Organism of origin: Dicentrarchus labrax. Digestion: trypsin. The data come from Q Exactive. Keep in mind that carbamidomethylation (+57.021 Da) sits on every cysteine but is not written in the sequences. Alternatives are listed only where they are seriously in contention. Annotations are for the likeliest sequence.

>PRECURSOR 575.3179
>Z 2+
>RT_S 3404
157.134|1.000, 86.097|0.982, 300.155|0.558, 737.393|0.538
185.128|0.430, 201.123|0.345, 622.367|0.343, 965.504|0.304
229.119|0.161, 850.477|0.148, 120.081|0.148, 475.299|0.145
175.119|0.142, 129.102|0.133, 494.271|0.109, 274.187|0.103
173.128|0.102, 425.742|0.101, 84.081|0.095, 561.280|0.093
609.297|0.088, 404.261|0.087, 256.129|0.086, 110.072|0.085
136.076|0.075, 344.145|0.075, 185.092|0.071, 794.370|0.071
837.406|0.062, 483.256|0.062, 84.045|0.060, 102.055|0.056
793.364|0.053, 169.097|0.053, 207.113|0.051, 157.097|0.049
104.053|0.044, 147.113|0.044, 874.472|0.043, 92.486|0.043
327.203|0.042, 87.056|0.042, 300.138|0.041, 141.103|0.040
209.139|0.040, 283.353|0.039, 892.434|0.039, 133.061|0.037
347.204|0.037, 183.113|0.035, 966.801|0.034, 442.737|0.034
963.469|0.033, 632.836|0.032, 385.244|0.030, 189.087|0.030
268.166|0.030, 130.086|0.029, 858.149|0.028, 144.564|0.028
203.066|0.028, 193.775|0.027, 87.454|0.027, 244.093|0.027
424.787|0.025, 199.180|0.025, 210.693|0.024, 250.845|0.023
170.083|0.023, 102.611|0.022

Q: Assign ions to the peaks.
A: {"157.13": "a2+", "86.10": "L/I immonium", "300.16": "b3+", "737.39": "y6+", "185.13": "b2+", "201.12": "internal-LD-CO", "622.37": "y5+", "965.50": "y8+", "229.12": "internal-LD", "850.48": "y7+", "120.08": "F immonium", "475.30": "y4+", "129.10": "y1-H2O+", "425.74": "y7++", "84.08": "K-NH3 immonium", "404.26": "y3+", "344.15": "internal-DID", "483.26": "y8++", "147.11": "y1+", "130.09": "y1-NH3+"}

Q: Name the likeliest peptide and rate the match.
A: ALDIDFATRK (near certain)
Looks chimeric with: SPAVTMPTMGR, 2+, precursor 574.28. Ions: y1+ 175.12, b2+ 185.09, b3+ 256.13, y5+ 561.28, y7+ 793.36, y8+ 892.43, y9+ 963.47